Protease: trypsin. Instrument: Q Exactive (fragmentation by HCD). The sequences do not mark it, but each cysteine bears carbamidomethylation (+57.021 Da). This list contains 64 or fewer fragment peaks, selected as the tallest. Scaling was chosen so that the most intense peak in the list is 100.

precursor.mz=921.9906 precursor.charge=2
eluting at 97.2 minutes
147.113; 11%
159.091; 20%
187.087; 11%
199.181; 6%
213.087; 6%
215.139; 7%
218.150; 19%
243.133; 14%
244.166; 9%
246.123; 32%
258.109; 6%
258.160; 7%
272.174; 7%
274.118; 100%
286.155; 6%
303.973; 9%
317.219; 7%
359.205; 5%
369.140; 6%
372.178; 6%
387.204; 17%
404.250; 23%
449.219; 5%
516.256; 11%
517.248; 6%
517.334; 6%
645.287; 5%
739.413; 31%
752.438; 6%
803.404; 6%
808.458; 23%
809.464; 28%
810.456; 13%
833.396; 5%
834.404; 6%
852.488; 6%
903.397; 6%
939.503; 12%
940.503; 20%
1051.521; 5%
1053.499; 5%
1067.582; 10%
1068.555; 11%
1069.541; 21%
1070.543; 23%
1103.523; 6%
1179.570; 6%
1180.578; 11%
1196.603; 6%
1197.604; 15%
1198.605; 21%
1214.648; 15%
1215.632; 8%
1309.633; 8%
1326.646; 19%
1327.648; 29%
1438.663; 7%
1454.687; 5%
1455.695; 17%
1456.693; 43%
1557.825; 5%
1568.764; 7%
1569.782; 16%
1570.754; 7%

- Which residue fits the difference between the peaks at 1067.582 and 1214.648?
  The difference is 147.066, which corresponds to phenylalanine (F), residue mass 147.068.

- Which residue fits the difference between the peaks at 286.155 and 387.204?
  Peak-to-peak difference 101.049; matches threonine (T), residue mass 101.048.

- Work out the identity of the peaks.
  y1+ 147.113, imm(W) 159.091, y2+ 244.166, a2+ 258.160, b2+ 286.155, a3+ 359.205, b3+ 387.204, y7+ 739.413, y8+ 852.488, y10+ 1067.582, y11+ 1214.648, y14+ 1557.825

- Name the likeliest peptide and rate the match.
  WVTEIFSQIPNNGLPK (confidence 99%)

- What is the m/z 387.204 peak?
  m/z 387.204 = b3+; the first 3 residues (WVT), charge 1+.